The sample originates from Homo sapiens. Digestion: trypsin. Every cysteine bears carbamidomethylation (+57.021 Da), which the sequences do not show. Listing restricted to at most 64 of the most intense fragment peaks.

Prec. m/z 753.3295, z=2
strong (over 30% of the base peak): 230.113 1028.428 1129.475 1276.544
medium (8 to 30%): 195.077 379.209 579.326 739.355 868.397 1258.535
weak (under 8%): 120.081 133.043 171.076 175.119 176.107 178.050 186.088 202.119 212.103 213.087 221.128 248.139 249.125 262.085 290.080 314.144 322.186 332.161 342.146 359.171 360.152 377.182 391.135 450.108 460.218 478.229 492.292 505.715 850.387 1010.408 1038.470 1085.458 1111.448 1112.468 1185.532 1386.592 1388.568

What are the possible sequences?
TQFTCECSIGFR, 0.99

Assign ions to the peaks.
m/z 175.119: y1
m/z 322.186: y2
m/z 379.209: y3
m/z 492.292: y4
m/z 579.326: y5
m/z 739.355: y6
m/z 868.397: y7
m/z 1028.428: y8
m/z 1129.475: y9
m/z 1276.544: y10
m/z 230.113: b2
m/z 377.182: b3
m/z 478.229: b4
m/z 850.387: y7-H2O
m/z 505.715: y8-H2O++
m/z 1258.535: y10-H2O
m/z 1386.592: y11-H2O
m/z 212.103: b2-H2O
m/z 213.087: b2-NH3
m/z 359.171: b3-H2O
m/z 360.152: b3-NH3
m/z 460.218: b4-H2O
m/z 202.119: a2
m/z 221.128: internal FT-CO
m/z 249.125: internal FT
m/z 262.085: internal TC
m/z 290.080: internal CE
m/z 450.108: internal CEC
m/z 120.081: imm(F)
m/z 133.043: imm(C(cam))